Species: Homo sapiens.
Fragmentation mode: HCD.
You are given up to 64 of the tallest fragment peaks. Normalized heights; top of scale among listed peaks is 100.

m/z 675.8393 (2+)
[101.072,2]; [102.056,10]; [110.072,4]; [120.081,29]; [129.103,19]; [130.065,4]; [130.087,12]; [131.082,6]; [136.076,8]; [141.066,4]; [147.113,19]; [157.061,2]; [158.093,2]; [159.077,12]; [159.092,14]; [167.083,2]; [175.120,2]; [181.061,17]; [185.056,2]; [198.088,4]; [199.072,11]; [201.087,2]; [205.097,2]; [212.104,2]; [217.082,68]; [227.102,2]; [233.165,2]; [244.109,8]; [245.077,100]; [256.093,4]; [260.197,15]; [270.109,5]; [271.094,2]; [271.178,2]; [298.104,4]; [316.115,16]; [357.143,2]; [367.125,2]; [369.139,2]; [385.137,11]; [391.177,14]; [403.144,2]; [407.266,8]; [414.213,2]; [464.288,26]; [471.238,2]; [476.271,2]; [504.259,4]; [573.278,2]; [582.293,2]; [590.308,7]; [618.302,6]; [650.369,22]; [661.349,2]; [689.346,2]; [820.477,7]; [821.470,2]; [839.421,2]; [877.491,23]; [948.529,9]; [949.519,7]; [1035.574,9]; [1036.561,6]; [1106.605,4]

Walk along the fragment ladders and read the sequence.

The precursor, m/z 675.8393 with charge state 2+, has neutral mass 1349.664 Da.

The y ions, taken from the C-terminus, build up from water plus a proton (19.018):
y1 147.113: +128.095 = K
y2 260.197: +113.084 = L/I
y3 407.266: +147.069 = F
y4 464.288: +57.022 = G
y5 650.369: +186.081 = W
y7 820.477: +170.108 = a gap that fits A + V, or G + L/I (order open)
y8 877.491: +57.014 = G
y9 948.529: +71.038 = A
y10 1035.574: +87.045 = S
y11 1106.605: +71.031 = A
Mass difference, last y ion to MH+: 244.07 = a gap that fits D + E (order open)

The b ladder begins at 1.007 (a proton) and is read from the N-terminus:
b2 245.077: +244.070 = a gap that fits D + E, or M(+15.99) + P (order open)
b3 316.115: +71.038 = A
b4 403.144: +87.029 = S

Combined: {244.070}ASAG{170.108}WGFLK. These steps give only the mass of each gap. Leu and Ile weigh the same, so both are written L.

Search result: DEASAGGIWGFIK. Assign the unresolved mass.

244.070: DE, 244.070 by calculation
170.108: GI, 170.106 by calculation
Calculated mass 1349.662 Da; observed 1349.664 Da.

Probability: 99%
Explained peaks:
245.077  b2
217.082  a2
120.081  imm(F)
464.288  y4
877.491  y8
650.369  y5
147.113  y1
129.103  y1-18
316.115  b3
260.197  y2
159.092  imm(W)
391.177  int. WGF
130.087  y1-17
159.077  int. AS
385.137  b4-18
102.056  imm(E)
948.529  y9
1035.574  y10
244.109  int. WG
407.266  y3
820.477  y7
131.082  int. AS-28
504.259  int. IWGF
298.104  b3-18
141.066  int. AS-18
1106.605  y11
414.213  int. GGIW
201.087  int. EA
205.097  int. GF
403.144  b4